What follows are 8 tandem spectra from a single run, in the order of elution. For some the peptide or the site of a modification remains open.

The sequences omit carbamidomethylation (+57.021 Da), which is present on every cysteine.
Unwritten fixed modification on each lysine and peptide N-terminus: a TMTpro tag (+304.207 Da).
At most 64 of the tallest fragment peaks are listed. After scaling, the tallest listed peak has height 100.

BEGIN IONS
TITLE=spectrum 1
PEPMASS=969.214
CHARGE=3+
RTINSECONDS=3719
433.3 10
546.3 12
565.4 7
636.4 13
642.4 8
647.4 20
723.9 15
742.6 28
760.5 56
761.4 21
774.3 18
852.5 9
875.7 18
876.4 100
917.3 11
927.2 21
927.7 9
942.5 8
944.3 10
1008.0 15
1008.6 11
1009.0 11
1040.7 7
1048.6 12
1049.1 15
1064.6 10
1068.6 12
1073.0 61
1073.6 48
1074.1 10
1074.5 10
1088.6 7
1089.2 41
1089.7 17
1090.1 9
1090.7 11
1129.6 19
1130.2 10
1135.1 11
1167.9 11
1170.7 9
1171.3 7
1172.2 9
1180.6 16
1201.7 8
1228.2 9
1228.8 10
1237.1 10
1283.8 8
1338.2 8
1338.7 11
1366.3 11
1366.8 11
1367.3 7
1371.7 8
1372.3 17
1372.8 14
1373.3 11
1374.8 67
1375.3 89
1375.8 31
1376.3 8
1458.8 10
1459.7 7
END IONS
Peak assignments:
y2: 565.4
y3: 636.4
y4: 1068.6
y6: 1283.8
y6^2: 642.4
y7^2: 723.9
y9^2: 852.5
y10^2: 917.3
y13^2: 1073.0
y14^2: 1129.6
y15^2: 1180.6
y16^2: 1237.1
b1: 433.3
b2: 546.3
b3: 647.4
b4: 760.5
b8: 1201.7
b10: 1458.8
b14^2: 1135.1
b15^2: 1170.7
b4 M+1: 761.4
b10 M+1: 1459.7
Suggested sequence: QITIPSQEQEYSQKANK with an M+1 precursor (prob. 0.98)

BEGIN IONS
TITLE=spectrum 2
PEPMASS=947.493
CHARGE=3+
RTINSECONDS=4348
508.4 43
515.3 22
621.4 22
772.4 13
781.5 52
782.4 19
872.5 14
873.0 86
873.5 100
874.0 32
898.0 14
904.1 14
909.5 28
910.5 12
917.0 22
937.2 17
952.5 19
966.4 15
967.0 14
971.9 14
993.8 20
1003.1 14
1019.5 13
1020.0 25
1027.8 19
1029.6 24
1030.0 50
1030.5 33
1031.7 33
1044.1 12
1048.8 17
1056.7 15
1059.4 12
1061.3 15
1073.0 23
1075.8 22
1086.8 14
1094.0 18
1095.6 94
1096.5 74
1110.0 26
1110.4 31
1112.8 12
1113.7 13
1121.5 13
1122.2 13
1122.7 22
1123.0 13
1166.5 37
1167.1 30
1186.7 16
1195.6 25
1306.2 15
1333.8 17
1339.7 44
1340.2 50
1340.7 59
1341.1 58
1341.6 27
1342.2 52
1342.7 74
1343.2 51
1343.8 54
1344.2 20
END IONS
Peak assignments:
y2: 508.4
y3: 621.4
y4: 781.5
y5: 909.5
y6: 1095.6
y13^2: 1122.2
b3: 1029.6
b9^2: 873.0
b11^2: 1030.0
b12^2: 1110.4
b13^2: 1166.5
y4 M+1: 782.4
y5 M+1: 910.5
y6 M+1: 1096.5
Suggested sequence: YEKPQCQSDWQCLGK with an M+1 precursor (prob. 0.85)

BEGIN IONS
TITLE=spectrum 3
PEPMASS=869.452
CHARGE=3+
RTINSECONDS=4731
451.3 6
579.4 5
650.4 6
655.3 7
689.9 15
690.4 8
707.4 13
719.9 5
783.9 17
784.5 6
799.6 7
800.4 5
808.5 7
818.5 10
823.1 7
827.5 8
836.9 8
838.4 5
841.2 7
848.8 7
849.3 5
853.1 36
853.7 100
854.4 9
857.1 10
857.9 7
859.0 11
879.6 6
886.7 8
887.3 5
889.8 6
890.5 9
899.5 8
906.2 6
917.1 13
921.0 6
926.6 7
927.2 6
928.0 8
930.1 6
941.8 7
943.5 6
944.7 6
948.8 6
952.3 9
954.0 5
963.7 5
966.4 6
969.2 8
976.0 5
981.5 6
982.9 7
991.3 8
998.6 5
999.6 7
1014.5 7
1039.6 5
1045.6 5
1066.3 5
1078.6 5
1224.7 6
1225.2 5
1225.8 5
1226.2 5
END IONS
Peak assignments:
y1: 451.3
y2: 579.4
y3: 650.4
y4: 707.4
y5: 808.5
y8: 1039.6
y17^3: 689.9
b4: 799.6
b6: 999.6
b11^2: 783.9
b12^2: 827.5
b14^2: 899.5
b12-H2O^2: 818.5
b14-H2O^2: 890.5
Suggested sequence: SFFISLGHDEESSGTGAQK with an M+1 precursor (prob. 0.99)

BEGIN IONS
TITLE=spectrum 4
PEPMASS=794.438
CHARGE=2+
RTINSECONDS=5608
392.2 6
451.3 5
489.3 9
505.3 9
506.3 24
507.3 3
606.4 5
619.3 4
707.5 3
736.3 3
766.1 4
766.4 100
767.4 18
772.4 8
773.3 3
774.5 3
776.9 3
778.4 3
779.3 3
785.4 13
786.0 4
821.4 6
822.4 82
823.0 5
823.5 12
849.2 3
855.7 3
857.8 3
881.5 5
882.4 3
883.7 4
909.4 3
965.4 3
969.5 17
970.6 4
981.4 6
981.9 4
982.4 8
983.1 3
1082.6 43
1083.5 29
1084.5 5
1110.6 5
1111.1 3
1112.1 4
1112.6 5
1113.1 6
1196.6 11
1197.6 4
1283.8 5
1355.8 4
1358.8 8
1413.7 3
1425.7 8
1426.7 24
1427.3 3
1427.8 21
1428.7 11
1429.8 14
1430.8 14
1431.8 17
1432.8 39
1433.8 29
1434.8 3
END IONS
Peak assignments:
y4: 506.3
y5: 619.3
y6: 766.4
y7: 881.5
y8: 982.4
y9: 1083.5
y10: 1196.6
b1: 392.2
b2: 505.3
b3: 606.4
b4: 707.5
b5: 822.4
b6: 969.5
b7: 1082.6
b10: 1413.7
y4-NH3: 489.3
y8-NH3: 965.4
p-H2O^2: 785.4
y4 M+1: 507.3
y6 M+1: 767.4
y7 M+1: 882.4
b6 M+1: 970.6
y9 M+1: 1084.5
y10 M+1: 1197.6
Suggested sequence: SITTDFIPSFR (prob. 0.99)

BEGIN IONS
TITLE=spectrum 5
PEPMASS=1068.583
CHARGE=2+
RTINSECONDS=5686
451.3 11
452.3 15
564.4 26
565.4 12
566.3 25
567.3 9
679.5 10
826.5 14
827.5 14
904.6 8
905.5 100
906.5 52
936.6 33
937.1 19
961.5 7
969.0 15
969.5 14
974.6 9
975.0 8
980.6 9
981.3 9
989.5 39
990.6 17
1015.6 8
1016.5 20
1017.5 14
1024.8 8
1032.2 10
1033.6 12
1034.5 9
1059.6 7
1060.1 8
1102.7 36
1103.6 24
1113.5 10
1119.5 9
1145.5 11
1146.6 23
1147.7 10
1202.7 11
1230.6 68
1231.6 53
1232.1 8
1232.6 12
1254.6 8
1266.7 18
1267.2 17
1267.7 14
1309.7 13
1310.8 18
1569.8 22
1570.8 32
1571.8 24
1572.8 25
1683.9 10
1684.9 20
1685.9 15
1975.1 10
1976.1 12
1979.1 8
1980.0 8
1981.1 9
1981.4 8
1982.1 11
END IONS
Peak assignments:
y1: 451.3
y2: 564.4
y3: 679.5
y5: 905.5
y6: 1033.6
y7: 1146.6
y8: 1309.7
y10: 1569.8
y11: 1683.9
b1: 452.3
b2: 566.3
b4: 826.5
b5: 989.5
b6: 1102.7
b7: 1230.6
b10: 1571.8
b11: 1684.9
y6-H2O: 1015.6
y6-NH3: 1016.5
a5: 961.5
a7: 1202.7
y2 M+1: 565.4
b2 M+1: 567.3
y5 M+1: 906.5
b5 M+1: 990.6
y6-NH3 M+1: 1017.5
y6 M+1: 1034.5
b6 M+1: 1103.6
y7 M+1: 1147.7
b7 M+1: 1231.6
b10 M+1: 1572.8
b11 M+1: 1685.9
Suggested sequence: FNPYYLQPEDLK with an M+1 precursor (prob. 0.95)

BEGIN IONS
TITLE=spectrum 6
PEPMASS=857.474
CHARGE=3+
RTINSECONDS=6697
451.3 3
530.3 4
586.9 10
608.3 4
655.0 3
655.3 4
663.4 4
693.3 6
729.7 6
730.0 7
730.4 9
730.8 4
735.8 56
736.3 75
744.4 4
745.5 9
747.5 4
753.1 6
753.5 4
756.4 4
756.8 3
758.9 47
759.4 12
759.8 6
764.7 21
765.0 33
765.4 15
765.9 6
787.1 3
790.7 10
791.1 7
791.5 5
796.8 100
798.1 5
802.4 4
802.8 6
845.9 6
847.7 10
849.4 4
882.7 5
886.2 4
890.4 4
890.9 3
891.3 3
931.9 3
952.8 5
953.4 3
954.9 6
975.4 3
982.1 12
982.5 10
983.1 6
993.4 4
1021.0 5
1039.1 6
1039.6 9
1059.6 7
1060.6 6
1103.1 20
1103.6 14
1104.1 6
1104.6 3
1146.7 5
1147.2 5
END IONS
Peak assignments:
y5: 608.3
y10^2: 756.4
b4: 745.5
b6: 1059.6
b7^2: 586.9
b11^2: 982.1
b12^2: 1039.1
b13^2: 1103.1
Suggested sequence: LVVEWQLQDDKNQSLF (prob. 0.80)

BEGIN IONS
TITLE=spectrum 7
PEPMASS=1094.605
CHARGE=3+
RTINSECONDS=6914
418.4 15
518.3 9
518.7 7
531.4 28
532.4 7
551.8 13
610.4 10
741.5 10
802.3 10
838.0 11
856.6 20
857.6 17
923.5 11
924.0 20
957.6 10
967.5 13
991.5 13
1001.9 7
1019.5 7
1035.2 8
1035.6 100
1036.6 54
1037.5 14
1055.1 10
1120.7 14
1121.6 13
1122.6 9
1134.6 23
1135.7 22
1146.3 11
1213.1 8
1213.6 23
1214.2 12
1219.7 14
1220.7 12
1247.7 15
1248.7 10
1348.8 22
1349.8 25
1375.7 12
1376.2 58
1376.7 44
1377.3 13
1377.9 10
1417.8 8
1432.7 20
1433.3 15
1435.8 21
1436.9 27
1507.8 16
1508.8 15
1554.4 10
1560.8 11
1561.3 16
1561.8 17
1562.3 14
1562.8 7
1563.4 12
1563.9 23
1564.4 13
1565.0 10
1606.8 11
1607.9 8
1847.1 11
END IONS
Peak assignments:
y6: 1035.6
y6^2: 518.3
y7: 1134.6
y8: 1247.7
y9: 1376.7
y10: 1507.8
y11: 1606.8
y14^2: 923.5
y15^2: 967.5
y19^2: 1213.6
y22^2: 1375.7
y23^2: 1432.7
b1: 418.4
b2: 531.4
b4: 741.5
b5: 856.6
b6: 957.6
b7: 1120.7
b8: 1219.7
b9: 1348.8
b10: 1435.8
b13^2: 838.0
b10-H2O: 1417.8
b3-H2O or b8^2: 610.4
b2 M+1: 532.4
y6 M+1: 1036.6
b8 M+1: 1220.7
y8 M+1: 1248.7
y10 M+1: 1508.8
y11 M+1: 1607.9
Suggested sequence: LLPLDTYVESPAAVMELVPSDKER with an M+1 precursor (prob. 0.99)

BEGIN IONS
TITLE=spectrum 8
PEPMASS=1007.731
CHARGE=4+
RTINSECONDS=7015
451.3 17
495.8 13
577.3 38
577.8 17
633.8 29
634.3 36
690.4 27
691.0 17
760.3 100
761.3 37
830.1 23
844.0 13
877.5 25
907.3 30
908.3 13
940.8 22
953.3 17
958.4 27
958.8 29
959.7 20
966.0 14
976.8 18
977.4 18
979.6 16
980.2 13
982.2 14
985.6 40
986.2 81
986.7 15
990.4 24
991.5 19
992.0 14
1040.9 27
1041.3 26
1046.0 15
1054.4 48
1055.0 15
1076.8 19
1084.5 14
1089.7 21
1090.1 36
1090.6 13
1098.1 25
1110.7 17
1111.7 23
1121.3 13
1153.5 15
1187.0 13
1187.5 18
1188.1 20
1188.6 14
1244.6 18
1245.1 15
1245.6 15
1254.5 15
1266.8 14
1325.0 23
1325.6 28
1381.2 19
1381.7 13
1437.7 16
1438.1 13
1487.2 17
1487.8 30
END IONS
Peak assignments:
y6: 760.3
y7: 907.3
y8: 1054.4
y10: 1254.5
y13^2: 966.0
y14^2: 1046.0
y16^2: 1187.5
y17^2: 1244.6
y18^2: 1325.0
y19^2: 1381.2
b5: 877.5
b8: 1266.8
b19^2: 1487.2
y9^2 or b7^2: 577.3
y9 or b7: 1153.5
y20^2 or b18^2: 1437.7
y6 M+1: 761.3
y7 M+1: 908.3
Suggested sequence: SEENILYLLCNPWCKEDTVFM(ox)PDEDER with an M+1 precursor (prob. 0.90) or SEENILYLLCN(deam)PWCKEDTVFM(ox)PDEDER (prob. 0.10)
The extra dalton could be deamidation or an isotope peak.

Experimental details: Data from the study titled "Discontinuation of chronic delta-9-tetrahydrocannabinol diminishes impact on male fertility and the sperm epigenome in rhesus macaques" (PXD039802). The sample was obtained from Macaca mulatta. Peptides were produced with trypsin as the protease. Analysis was carried out on Orbitrap Fusion. Fragment masses are of low resolution, good to about 0.5 m/z.